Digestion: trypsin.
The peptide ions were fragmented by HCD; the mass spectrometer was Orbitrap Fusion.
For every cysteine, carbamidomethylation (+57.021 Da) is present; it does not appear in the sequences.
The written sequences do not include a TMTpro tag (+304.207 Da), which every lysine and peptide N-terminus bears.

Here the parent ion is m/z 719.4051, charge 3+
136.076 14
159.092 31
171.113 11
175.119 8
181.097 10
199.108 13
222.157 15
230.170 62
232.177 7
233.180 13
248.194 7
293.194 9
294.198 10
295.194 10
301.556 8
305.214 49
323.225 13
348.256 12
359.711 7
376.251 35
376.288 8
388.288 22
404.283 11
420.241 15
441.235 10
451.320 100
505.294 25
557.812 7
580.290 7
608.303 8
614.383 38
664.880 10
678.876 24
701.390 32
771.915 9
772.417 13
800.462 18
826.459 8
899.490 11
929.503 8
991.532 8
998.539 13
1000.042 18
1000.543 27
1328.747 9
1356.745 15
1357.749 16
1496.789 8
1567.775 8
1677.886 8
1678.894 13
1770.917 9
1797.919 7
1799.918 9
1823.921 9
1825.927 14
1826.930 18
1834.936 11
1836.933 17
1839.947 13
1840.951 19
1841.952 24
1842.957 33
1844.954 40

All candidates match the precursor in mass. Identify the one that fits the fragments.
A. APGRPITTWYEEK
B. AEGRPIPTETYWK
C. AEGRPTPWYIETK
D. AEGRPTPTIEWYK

Answer: D

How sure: 0.99
Fragment ions: 136.076 [imm. Y], 159.092 [imm. W], 305.214 [tag ion], 348.256 [a1], 359.711 [b4++], 376.251 [b1], 441.235 [int. PTIE], 451.320 [y1], 505.294 [b2], 557.812 [b8++], 614.383 [y2], 678.876 [b10++], 701.390 [b4-NH3], 771.915 [b11++], 772.417 [b11++ iso1], 800.462 [y3], 826.459 [y11++], 899.490 [b6-NH3], 929.503 [y4], 1328.747 [a10], 1356.745 [b10], 1357.749 [b10 iso1]